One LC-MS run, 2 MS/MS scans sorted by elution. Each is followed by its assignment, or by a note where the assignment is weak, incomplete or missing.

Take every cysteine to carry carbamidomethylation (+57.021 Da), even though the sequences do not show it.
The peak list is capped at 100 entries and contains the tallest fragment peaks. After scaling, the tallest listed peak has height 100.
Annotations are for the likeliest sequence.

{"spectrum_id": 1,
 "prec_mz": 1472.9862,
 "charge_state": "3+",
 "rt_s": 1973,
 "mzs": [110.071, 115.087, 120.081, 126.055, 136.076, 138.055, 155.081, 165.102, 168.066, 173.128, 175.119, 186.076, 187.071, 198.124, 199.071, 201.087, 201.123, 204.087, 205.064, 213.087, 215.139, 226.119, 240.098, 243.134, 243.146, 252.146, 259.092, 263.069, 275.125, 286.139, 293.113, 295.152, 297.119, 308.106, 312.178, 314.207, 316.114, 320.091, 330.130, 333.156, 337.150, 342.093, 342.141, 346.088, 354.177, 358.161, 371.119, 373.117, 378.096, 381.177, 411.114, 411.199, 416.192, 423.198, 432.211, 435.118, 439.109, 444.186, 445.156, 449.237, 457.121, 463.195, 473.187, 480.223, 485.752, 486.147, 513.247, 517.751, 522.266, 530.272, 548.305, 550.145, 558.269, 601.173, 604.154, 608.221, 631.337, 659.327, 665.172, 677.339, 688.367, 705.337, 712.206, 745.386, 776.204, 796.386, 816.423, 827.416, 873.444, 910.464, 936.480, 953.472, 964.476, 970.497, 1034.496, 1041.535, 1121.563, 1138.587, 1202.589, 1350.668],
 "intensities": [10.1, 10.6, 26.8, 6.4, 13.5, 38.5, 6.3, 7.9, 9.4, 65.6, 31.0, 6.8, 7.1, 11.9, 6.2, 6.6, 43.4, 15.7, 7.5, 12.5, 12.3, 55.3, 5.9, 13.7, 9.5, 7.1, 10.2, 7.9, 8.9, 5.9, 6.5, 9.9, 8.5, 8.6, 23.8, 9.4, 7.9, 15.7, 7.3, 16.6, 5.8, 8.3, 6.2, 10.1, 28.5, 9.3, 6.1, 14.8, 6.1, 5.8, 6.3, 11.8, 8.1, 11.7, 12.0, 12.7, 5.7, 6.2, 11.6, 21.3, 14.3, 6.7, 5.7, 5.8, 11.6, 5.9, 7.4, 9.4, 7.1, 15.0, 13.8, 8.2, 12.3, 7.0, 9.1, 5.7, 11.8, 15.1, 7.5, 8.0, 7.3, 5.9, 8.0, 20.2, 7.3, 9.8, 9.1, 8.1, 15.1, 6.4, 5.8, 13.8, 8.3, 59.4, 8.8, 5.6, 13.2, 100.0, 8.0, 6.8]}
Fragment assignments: 110.071 [imm(H)]; 120.081 [imm(F)]; 136.076 [imm(Y)]; 173.128 [a2]; 175.119 [y1]; 201.123 [b2]; 226.119 [APG internal]; 286.139 [GDL internal]; 295.152 [y2-NH3]; 312.178 [y2]; 314.207 [b3]; 316.114 [DAE internal]; 320.091 [DM(+15.99)G internal]; 330.130 [AEE internal]; 333.156 [QGF internal]; 346.088 [DDD internal]; 354.177 [PQQ internal]; 358.161 [LED internal]; 373.117 [CPD internal]; 378.096 [DDM(+15.99) internal]; 381.177 [PDPA internal]; 411.199 [PQQG internal]; 432.211 [y3-NH3]; 435.118 [DDM(+15.99)G internal]; 445.156 [DAEE internal]; 449.237 [y3]; 473.187 [LEDD internal]; 480.223 [QGFF internal]; 485.752 [y10-CH4SO++]; 517.751 [y10++]; 548.305 [y4]; 558.269 [PQQGF internal]; 688.367 [y6-CH4SO]; 705.337 [PQQGFF internal]; 745.386 [y7-CH4SO]; 816.423 [y8-CH4SO]; 873.444 [y9-CH4SO]; 970.497 [y10-CH4SO]; 1034.496 [y10]; 1041.535 [y11-CH4SO]; 1138.587 [y12-CH4SO]; 1202.589 [y12]; 1350.668 [y14-CH4SO]
Sequence: SLLEDDDM(+15.99)GDLVDAEEYLVPQQGFFCPDPAPGAGGM(+15.99)VHHR 0.55
Precursor neutral mass: 4415.937 Da

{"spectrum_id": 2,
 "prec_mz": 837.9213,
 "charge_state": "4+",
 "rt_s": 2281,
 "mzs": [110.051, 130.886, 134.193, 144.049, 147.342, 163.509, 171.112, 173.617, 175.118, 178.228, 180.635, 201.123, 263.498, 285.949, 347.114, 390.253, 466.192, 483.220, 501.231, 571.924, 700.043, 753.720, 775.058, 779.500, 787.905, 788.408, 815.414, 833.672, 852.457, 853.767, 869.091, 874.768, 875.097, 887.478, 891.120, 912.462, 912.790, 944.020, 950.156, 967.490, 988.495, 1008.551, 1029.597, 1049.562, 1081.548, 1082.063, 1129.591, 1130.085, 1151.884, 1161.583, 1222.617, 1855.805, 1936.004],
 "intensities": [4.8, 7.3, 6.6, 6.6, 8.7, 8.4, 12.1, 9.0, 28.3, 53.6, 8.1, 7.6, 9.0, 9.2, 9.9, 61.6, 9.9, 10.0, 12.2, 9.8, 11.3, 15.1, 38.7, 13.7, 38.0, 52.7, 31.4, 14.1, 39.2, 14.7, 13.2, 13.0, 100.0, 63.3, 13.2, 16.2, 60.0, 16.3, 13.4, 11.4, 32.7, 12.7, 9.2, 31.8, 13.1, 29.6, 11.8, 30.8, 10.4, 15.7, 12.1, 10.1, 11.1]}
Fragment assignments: 171.112 [b2]; 175.118 [y1]; 390.253 [y6++]; 483.220 [b5-H2O]; 501.231 [b5]; 779.500 [y6]; 787.905 [y13++]; 788.408 [y13++ 13C]; 833.672 [precursor-NH3++++]; 874.768 [y21+++]; 887.478 [y15++]; 912.462 [y22+++]; 944.020 [y16++]; 950.156 [y23+++]; 988.495 [y24+++]; 1049.562 [y18-CH4SO++]; 1081.548 [y18++]; 1161.583 [y19++]
Sequence: LGSQDLLNWCM(+15.99)QIAKGMSYLEDVRLVHR 0.90
Molecular formula: C145H234N42O43S3; Calculated monoisotopic mass: 3347.6577 Da; Cleavages seen: 12 of 27; Organism: Homo sapiens; Precursor neutral mass: 3347.656 Da; Order not fixed by the main ion series: L1-G2, S3-Q4, N8-W9, M11-Q12, A14-K15, G16-D22, V23-H27

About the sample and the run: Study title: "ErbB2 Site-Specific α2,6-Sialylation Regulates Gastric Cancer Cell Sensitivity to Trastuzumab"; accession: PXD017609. Biological source: Homo sapiens. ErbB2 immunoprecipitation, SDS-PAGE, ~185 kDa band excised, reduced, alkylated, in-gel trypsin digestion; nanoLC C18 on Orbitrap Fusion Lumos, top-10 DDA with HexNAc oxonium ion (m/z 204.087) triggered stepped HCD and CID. Protein cleavage by trypsin. Fragmentation: HCD.